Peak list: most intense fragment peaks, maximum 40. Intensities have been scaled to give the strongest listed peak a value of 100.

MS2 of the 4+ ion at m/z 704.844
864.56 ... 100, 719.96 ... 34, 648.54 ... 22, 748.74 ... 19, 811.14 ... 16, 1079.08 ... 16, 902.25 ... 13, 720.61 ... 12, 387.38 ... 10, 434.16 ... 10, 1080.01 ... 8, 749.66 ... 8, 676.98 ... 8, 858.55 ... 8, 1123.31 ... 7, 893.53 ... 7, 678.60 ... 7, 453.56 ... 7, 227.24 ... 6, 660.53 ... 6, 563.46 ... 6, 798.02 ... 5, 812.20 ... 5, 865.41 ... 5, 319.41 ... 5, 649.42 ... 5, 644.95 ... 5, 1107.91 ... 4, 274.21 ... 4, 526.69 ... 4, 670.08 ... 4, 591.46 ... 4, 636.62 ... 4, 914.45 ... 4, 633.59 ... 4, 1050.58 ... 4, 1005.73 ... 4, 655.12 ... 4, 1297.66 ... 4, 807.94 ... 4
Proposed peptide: LLC[Carbamidomethyl]WSPPHVDNGFWSDNIDEFK[Label:13C(6)]K[Label:13C(6)]
Confidence: 99%
Also possible: none close
Chemical formula: C117[13C]12H182N32O37S; Bond coverage: 8 of 22; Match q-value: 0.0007; Source protein: V-type proton ATPase subunit H (VMA13, P41807); Protein positions: 367-389; Order not shown by the fragments: W4-S5, P6-D16, N17-I18, F21-K23
Explained peaks: [(227.24, "b2"), (387.38, "b3"), (434.16, "y3"), (453.56, "y7++"), (563.46, "y4"), (678.60, "y5"), (719.96, "y18+++"), (811.14, "y20+++"), (902.25, "y22+++"), (1079.08, "y18++")]

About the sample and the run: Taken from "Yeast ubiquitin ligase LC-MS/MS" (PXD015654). Species of origin: Saccharomyces cerevisiae. SILAC light/heavy Lys/Arg cultures mixed 1:1, glass-bead lysis under denaturing conditions, Ni-NTA enrichment of ubiquitin conjugates, 10% SDS-PAGE gel slices, in-gel trypsin digestion; LC-MS/MS on LTQ Orbitrap Velos. Sample details: material: cells; medium: synthetic complete medium (SILAC light/heavy); time: early logarithmic phase. Proteins were digested with trypsin. Instrument and fragmentation method: LTQ Orbitrap Velos, CID. Expect fragment mass errors of up to 0.5 m/z.